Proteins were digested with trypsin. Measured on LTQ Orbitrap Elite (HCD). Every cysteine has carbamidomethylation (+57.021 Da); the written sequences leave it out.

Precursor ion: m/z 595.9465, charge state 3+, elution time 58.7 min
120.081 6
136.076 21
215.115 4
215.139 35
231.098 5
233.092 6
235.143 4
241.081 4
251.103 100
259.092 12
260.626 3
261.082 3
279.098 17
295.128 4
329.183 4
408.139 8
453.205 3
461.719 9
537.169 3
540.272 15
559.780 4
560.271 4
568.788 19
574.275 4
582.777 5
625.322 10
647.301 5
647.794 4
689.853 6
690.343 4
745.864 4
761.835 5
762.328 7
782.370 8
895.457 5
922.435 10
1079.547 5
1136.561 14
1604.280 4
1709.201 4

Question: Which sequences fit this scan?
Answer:
1. DYEEIGPSICRHNPV	0.99

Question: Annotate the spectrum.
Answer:
- Y immonium, 136.076
- y2, 215.139
- internal EE-CO, 231.098
- internal EE-H2O, 241.081
- a2, 251.103
- internal EE, 259.092
- b2, 279.098
- y3, 329.183
- b3, 408.139
- y9²⁺, 540.272
- y10-H2O²⁺, 559.780
- y10-NH3²⁺, 560.271
- y10²⁺, 568.788
- y11²⁺, 625.322
- y12²⁺, 689.853
- y13-NH3²⁺, 745.864
- y6, 782.370
- y7, 895.457
- y9, 1079.547
- y10, 1136.561

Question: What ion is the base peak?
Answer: The signal at m/z 251.103 corresponds to a2, namely the first 2 residues (DY), charge 1+, minus CO.

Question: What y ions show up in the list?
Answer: y2, y3, y6, y7, y9, y10, y11 and y12.